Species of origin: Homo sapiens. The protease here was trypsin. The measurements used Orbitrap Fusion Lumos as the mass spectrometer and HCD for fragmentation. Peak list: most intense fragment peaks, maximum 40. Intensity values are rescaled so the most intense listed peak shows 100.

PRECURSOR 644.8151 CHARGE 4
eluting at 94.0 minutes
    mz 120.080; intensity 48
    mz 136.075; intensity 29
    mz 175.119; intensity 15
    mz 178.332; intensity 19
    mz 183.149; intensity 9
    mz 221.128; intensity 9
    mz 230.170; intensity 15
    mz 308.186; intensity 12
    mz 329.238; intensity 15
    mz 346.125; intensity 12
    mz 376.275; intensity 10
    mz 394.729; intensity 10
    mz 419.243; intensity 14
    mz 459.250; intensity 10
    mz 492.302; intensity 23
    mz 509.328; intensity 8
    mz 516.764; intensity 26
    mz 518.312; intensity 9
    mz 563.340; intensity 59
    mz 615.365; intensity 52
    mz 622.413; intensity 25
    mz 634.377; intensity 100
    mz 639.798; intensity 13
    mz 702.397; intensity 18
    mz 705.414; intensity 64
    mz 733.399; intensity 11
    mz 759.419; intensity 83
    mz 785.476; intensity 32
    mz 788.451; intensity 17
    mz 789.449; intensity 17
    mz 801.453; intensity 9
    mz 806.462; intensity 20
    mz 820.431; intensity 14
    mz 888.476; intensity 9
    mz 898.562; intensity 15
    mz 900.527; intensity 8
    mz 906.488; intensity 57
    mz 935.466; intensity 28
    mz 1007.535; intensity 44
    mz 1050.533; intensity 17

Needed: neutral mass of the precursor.
Applying (m/z − 1.00728) × 4 yields 2575.231 Da.

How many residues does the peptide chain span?
21 residues in total.

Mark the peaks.
175.12: y1 | 419.24: y3 | 518.31: y4 | 615.37: y5 | 308.19: y5²⁺ | 702.40: y6 | 759.42: y7 | 906.49: y8 | 1007.54: y9 | 329.24: b1 | 492.30: b2 | 563.34: b3 | 634.38: b4 | 705.41: b5 | 806.46: b6 | 1050.53: b8 | 888.48: y8-H2O | 788.45: b6-H2O | 346.13: int(TED) | 120.08: F immonium | 136.08: Y immonium | 230.17: intact tag | 789.45: b6-H2O iso1

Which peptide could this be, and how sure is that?
  [TMT6plex]-VYAAATEDMDC[Carbamidomethyl]LTFGSPVLMR (99%)

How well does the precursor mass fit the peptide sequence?
Calc. m/z 644.8154, error -0.4 ppm.

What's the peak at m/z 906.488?
The peak at m/z 906.488 comes from y8, that is, the last 8 residues (FGSPVLMR), charge 1+.

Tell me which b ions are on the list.
b1, b2, b3, b4, b5, b6 and b8.